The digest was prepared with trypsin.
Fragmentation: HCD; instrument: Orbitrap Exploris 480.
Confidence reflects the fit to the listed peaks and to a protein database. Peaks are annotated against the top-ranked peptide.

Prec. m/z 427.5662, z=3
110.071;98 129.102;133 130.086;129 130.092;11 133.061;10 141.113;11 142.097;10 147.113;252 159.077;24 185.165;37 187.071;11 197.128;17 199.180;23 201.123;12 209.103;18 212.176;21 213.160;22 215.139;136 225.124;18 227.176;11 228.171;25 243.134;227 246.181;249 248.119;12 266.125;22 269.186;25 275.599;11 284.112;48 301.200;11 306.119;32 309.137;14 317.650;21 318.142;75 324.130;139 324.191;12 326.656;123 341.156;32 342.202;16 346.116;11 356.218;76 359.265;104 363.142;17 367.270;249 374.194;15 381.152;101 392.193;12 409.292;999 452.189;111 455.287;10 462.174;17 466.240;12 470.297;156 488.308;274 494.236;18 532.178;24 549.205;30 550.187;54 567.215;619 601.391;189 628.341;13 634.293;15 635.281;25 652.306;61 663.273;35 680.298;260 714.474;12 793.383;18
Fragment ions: y1 +K (147.113); y2 +V (246.181); y3 +I (359.265); y4 +E (488.308); y5 +L (601.391); y5++ (301.200); y6 +L (714.474); b2 +DA (187.071); b3 +H (324.130); b4 +Q (452.189); b5 +D (567.215); b5++ (284.112); b6 +L (680.298); b7 +L (793.383); y1-H2O (129.102); y1-NH3 (130.086); y2-H2O (228.171); y4-H2O (470.297); b3-H2O (306.119); b5-H2O (549.205); b5-NH3 (550.187); b5-NH3++ (275.599); b6-NH3 (663.273); a2 (159.077); a6 (652.306); int(IV-CO) (185.165); int(LL-CO) (199.180); int(AH) (209.103); int(IV) (213.160); int(LE-CO) (215.139); int(LE-H2O) (225.124); int(LL) (227.176); int(LE) (243.134); int(HQ) (266.125); int(DLL) (342.202); int(LLE) (356.218); int(HQD) (381.152); int(LEIV) (455.287); int(HQDL) (494.236); Imm-H (110.071)
Top candidate: DAHQDLLEIVK (confidence 99%)
PTMs: none; Mass error: -0.3 ppm; Backbone bonds with an ion: 9 of 10; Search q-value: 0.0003; Measured neutral mass: 1279.677 Da; Order not shown by the fragments: D1-A2